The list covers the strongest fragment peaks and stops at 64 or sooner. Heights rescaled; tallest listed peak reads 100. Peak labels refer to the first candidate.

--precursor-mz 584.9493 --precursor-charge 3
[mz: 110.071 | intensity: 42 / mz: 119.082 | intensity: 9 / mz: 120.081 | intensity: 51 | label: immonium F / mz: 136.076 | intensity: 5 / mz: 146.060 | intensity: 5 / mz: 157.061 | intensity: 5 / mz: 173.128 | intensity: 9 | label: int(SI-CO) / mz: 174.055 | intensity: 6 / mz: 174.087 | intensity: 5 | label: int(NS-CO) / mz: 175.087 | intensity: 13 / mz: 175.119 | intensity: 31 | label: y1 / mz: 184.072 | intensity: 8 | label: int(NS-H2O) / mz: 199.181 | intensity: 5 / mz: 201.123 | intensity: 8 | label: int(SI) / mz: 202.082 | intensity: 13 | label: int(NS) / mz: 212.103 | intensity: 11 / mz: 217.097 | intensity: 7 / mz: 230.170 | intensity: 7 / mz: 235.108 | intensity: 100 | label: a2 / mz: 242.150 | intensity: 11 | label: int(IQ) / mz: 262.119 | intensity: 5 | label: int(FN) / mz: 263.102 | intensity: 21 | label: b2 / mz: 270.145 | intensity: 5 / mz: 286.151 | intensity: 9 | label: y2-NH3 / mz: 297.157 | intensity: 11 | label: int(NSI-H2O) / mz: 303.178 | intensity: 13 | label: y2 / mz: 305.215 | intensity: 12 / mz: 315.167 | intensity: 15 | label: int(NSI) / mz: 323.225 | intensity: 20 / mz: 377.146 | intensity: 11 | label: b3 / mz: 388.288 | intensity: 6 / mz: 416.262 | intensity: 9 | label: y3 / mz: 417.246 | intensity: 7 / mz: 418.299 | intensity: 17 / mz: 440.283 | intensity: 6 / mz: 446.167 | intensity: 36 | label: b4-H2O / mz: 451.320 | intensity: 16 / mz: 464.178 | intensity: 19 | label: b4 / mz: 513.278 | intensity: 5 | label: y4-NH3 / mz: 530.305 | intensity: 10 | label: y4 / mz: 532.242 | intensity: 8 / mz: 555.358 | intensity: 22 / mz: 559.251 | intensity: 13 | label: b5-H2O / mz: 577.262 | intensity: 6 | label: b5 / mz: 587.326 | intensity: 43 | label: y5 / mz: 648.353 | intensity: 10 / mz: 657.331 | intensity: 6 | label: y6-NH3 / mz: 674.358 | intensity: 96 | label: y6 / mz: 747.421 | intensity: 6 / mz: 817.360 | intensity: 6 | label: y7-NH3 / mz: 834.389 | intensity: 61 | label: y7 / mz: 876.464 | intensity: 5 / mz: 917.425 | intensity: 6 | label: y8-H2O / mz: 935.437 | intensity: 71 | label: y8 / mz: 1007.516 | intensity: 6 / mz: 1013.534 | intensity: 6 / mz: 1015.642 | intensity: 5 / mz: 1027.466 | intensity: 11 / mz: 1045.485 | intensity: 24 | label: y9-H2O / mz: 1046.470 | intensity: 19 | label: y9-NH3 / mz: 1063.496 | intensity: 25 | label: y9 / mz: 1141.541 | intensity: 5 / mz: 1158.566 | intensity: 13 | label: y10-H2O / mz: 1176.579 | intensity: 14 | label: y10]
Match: DFNSIIQTC(cam)SGNIQR [very high, 99%]
Bonds covered: 13 of 14
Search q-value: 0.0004
Protein: Syntaxin-12 (Stx12, G3V7P1)
Protein positions: 21-35
Organism: Rattus norvegicus
Observed mass: 1751.826 Da

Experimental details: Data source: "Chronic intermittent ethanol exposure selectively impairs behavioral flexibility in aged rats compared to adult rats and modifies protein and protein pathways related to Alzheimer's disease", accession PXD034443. Sample from Rattus norvegicus. Conditions of this sample: material: hippocampus; time: young adult (8 weeks old at start); tmt mix: ethanol gavage and water gavage rats; fraction: 16. The peptides result from digestion with trypsin. Data were collected on Q Exactive HF.